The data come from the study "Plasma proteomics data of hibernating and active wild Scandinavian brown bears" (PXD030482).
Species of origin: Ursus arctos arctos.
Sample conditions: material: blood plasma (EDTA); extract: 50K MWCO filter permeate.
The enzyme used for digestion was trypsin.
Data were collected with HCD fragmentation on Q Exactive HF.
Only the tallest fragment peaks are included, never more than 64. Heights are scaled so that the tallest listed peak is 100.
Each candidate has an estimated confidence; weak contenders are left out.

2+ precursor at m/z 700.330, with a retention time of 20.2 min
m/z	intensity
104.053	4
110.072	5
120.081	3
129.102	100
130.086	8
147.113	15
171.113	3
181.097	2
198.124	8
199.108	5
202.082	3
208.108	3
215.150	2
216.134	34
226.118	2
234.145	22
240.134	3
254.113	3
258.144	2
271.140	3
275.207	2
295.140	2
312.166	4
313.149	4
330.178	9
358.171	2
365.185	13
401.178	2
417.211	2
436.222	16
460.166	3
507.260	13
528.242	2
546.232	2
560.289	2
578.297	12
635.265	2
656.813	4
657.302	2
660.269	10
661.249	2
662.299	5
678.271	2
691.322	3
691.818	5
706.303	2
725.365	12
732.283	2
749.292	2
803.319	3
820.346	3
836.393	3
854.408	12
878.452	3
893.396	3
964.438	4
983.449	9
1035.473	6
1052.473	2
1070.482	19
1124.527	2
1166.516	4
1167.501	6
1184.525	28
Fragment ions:
147.113 y1 +K
234.145 y2 +S
365.185 y3 +M
436.222 y4 +A
507.260 y5 +A
578.297 y6 +A
725.365 y7 +F
854.408 y8 +E
983.449 y9 +E
1070.482 y10 +S
1184.525 y11 +N
656.813 y12^2+ +K
216.134 b2 +SK
330.178 b3 +N
417.211 b4 +S
893.396 b8
964.438 b9 +A
1035.473 b10 +A
1166.516 b11 +M
129.102 y1-H2O
130.086 y1-NH3
560.289 y6-H2O
836.393 y8-H2O
1052.473 y10-H2O
1167.501 y11-NH3
198.124 b2-H2O
199.108 b2-NH3
312.166 b3-H2O
313.149 b3-NH3
528.242 b5-H2O
691.322 prec-H2O^2+
691.818 prec-NH3^2+
202.082 NS internal
460.166 NSEE internal
104.053 Imm-M
120.081 Imm-F
Proposed sequence: SKNSEEFAAAMSK - high, 99%
PTMs: none | Monoisotopic mass: 1398.6449 Da | Observed mass: 1398.645 Da | Order not fixed by the main ion series: none